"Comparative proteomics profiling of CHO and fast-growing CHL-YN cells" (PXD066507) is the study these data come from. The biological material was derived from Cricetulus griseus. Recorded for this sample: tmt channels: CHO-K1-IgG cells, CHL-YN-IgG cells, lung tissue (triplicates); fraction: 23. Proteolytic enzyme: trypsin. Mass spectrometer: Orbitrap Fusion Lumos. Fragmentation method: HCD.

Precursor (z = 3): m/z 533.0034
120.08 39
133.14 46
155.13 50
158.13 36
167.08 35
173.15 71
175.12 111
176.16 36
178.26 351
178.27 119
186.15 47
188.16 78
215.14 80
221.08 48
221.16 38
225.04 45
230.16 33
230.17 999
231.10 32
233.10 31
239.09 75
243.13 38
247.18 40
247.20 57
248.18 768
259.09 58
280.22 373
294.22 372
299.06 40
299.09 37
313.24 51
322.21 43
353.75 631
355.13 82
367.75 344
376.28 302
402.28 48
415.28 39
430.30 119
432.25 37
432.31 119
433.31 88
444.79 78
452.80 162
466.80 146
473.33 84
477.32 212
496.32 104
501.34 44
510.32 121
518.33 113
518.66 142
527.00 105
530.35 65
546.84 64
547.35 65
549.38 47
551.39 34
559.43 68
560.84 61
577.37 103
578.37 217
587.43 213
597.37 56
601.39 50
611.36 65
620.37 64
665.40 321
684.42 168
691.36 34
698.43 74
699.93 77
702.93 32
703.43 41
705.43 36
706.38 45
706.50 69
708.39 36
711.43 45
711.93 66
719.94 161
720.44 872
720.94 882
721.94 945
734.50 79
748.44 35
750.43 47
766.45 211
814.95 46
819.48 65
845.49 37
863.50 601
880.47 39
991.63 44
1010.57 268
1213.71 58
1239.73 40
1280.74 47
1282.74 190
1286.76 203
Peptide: (+229.16)-K(+229.16)FPTSTTK(+229.16)
Confidence in the match: near certain, 99%
Modified residues: a TMT 6/10/11-plex tag on the N-terminus, a TMT 6/10/11-plex tag on K1 and a TMT 6/10/11-plex tag on K8 | Monoisotopic mass: 1595.9855 Da | Explained intensity: 34% | Cleavages seen: 7 of 7 | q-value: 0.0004
Ions assigned:
ion	m/z
immonium F	120.08
y2-H2O^2	230.16
whole tag	230.17
b1^2	294.22
b2^2	367.75
y1	376.28
y6^2	432.25
b4^2	466.80
y2	477.32
b5^2	510.32
p-H2O^3	527.00
a1	559.43
b6^2	560.84
y3	578.37
b1	587.43
b7^2	611.36
y4	665.40
a2	706.50
b2	734.50
y5-H2O	748.44
y5	766.45
y6-H2O	845.49
y6	863.50
y7	1010.57